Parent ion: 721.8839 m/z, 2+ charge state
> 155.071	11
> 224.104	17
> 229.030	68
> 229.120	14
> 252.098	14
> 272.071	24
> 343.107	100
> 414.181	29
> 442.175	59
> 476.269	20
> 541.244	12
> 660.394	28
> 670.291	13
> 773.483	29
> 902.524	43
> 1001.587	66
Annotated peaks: 476.269 [y4+], 660.394 [y6+], 773.483 [y7+], 902.524 [y8+], 1001.587 [y9+], 272.071 [b2+], 343.107 [b3+], 442.175 [b4+], 541.244 [b5+], 670.291 [b6+], 414.181 [a4+], 229.120 [int(VE)]
Leading candidate: (pyro)-QC(cam)AVVELALDTIK
Match confidence: 0.99
Modifications: cyclisation to pyroglutamate on the N-terminus and carbamidomethylation on C2; Molecular formula: C63H107N15O21S; Error: +3.2 ppm; Matched intensity: 80%; Bonds covered: 7 of 12; Source protein: Protein unc-13 homolog A (UNC13A, Q9UPW8); Position in protein: 1458-1470; Protein's organism: Homo sapiens; Measured neutral mass: 1441.753 Da

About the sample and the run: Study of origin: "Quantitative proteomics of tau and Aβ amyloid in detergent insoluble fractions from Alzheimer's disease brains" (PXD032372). Sample species: Homo sapiens. Enzyme: trypsin. Instrument: Orbitrap Eclipse, HCD.